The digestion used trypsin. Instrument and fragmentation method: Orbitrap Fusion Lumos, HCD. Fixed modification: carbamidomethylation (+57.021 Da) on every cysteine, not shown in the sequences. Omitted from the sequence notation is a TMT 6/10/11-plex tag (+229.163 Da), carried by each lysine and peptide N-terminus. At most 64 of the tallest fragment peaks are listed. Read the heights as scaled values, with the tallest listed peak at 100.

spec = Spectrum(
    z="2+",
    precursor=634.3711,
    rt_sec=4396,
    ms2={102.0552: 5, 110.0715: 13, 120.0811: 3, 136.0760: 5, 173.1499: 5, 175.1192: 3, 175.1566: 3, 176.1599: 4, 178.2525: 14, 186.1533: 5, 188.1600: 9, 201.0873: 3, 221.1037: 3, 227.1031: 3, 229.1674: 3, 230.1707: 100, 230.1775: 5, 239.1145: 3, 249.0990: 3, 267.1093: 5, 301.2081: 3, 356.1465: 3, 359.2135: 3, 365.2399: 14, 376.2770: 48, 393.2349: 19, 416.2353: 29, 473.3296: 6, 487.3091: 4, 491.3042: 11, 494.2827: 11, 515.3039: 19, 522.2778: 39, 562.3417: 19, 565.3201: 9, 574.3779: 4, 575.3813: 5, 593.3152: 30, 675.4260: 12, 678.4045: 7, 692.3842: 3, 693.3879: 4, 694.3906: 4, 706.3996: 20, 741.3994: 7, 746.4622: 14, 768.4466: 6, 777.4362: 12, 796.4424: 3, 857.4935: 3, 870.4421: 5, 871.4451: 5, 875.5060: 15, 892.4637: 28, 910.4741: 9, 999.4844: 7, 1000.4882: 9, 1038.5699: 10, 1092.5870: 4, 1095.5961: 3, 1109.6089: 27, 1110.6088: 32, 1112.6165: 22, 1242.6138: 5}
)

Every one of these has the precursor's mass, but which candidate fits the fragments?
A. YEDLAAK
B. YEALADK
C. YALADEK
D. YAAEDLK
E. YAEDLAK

Which one? B, YEALADK.

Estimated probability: 99%
Peaks accounted for: 230.1707 whole tag; 376.2770 y1; 522.2778 b2; 593.3152 b3; 892.4637 b6; 706.3996 b4; 393.2349 b1; 562.3417 y3; 875.5060 y6; 365.2399 a1; 746.4622 y5; 777.4362 b5; 675.4260 y4; 491.3042 y2; 494.2827 a2; 565.3201 a3; 678.4045 a4; 102.0552 immonium E; 136.0760 immonium Y; 201.0873 int(EA); 857.4935 y6-18